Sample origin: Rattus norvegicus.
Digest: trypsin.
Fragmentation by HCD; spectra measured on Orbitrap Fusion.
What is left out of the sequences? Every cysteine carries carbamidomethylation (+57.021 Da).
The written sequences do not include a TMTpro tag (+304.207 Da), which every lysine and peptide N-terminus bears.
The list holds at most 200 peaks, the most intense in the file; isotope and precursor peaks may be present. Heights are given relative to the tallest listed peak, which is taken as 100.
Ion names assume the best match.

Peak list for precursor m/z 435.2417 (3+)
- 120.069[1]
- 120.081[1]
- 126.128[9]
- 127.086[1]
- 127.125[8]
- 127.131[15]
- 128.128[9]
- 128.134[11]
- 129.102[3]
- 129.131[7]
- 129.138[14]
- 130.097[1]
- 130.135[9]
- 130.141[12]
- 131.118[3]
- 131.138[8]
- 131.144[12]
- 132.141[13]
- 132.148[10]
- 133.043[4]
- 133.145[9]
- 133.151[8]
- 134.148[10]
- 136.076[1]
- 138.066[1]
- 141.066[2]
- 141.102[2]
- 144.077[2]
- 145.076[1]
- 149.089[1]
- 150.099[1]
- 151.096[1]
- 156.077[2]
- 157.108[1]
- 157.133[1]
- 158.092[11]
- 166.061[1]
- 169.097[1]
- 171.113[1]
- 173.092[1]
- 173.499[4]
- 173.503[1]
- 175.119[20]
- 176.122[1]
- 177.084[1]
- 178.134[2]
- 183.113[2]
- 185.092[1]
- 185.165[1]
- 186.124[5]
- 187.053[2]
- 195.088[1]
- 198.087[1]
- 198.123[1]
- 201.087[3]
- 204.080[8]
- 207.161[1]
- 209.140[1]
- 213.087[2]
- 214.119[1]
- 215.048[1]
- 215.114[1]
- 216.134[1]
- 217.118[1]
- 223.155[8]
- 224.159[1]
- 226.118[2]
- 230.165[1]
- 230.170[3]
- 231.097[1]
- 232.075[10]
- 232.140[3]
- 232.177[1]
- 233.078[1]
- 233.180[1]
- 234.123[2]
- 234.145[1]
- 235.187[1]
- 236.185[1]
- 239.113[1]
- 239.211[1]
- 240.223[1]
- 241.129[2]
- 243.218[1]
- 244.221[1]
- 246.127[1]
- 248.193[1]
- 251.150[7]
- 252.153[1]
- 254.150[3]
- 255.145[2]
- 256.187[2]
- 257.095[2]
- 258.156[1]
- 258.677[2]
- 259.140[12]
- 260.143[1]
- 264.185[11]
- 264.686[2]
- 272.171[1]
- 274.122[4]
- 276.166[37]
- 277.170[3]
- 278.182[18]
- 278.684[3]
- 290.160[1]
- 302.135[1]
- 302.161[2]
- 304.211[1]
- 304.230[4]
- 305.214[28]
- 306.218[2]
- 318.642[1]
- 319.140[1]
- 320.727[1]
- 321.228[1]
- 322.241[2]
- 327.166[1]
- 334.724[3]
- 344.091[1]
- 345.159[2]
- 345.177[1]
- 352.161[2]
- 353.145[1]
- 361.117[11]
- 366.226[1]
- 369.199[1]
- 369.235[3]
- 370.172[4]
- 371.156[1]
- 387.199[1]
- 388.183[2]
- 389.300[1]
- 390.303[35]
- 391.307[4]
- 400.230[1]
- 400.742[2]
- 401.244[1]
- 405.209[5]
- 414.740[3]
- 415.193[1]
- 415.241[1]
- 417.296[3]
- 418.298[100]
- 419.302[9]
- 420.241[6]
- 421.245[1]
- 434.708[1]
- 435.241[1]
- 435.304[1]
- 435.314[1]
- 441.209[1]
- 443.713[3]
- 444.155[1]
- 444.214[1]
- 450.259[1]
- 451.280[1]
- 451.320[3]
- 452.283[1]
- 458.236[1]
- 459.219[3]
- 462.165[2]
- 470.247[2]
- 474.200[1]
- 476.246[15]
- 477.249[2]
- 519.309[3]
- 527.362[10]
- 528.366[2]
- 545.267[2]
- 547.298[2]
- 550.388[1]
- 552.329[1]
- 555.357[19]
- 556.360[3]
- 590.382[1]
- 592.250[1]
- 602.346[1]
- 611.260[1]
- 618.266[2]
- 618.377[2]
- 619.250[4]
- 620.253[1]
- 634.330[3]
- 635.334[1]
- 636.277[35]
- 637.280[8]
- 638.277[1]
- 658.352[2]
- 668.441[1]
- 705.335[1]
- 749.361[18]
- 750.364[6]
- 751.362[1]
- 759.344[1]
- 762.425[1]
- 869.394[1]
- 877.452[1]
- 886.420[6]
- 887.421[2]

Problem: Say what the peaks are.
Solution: tag reporter 126.128 | tag reporter 127.125 | tag reporter 127.131 | tag reporter 128.128 | tag reporter 128.134 | tag reporter 129.131 | tag reporter 129.138 | tag reporter 130.135 | tag reporter 130.141 | tag reporter 131.138 | tag reporter 131.144 | tag reporter 132.141 | tag reporter 132.148 | immonium C(cam) 133.043 | tag reporter 133.145 | tag reporter 133.151 | tag reporter 134.148 | y(1)-18 157.108 | y(1)-17 158.092 | internal AE-28 173.092 | y(1) 175.119 | y(1) isotope 176.122 | internal AE 201.087 | internal CA-28 204.080 | internal ET-18 213.087 | internal HL-28 223.155 | internal HL-28 isotope 224.159 | internal ET 231.097 | internal CA 232.075 | internal CA isotope 233.078 | internal LC-28 246.127 | internal HL 251.150 | internal HL isotope 252.153 | y(2)-18 258.156 | y(2)-17 259.140 | y(2)-17 isotope 260.143 | internal LC 274.122 | y(2) 276.166 | y(2) isotope 277.170 | b(2)^2+ 278.182 | b(2)^2+ isotope 278.684 | internal AET 302.135 | tag ion 305.214 | tag ion isotope 306.218 | y(5)^2+ 318.642 | b(3)^2+ 334.724 | internal LCA 345.159 | internal CAE 361.117 | y(3)-18 387.199 | y(3)-17 388.183 | a(1) 390.303 | a(1) isotope 391.307 | y(3) 405.209 | b(4)^2+ 414.740 | b(4)^2+ isotope 415.241 | b(1) 418.298 | b(1) isotope 419.302 | parent^3+ 435.241 | y(7)^2+ 443.713 | y(7)^2+ isotope 444.214 | b(5)^2+ 450.259 | y(4)-18 458.236 | y(4)-17 459.219 | internal CAET 462.165 | internal LCAE 474.200 | y(4) 476.246 | y(4) isotope 477.249 | a(2) 527.362 | a(2) isotope 528.366 | b(2) 555.357 | b(2) isotope 556.360 | y(5)-18 618.266 | y(5)-17 619.250 | y(5)-17 isotope 620.253 | y(5) 636.277 | y(5) isotope 637.280 | y(5) 2nd isotope 638.277 | b(3) 668.441 | y(6) 749.361 | y(6) isotope 750.364 | y(6) 2nd isotope 751.362 | y(7)-17 869.394 | y(7) 886.420 | y(7) isotope 887.421

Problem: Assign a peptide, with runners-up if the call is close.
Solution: LHLCAETR
Assignment confidence: firm

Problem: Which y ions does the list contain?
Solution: y1, y2, y3, y4, y5, y6 and y7.

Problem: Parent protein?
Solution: Pleckstrin homology domain-containing family B member 1 (Plekhb1, Q9WU68), residues 87 to 94.

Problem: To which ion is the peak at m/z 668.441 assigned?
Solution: The ion b(3) accounts for m/z 668.441: the first 3 residues (LHL), charge 1+.

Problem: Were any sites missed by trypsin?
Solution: Zero.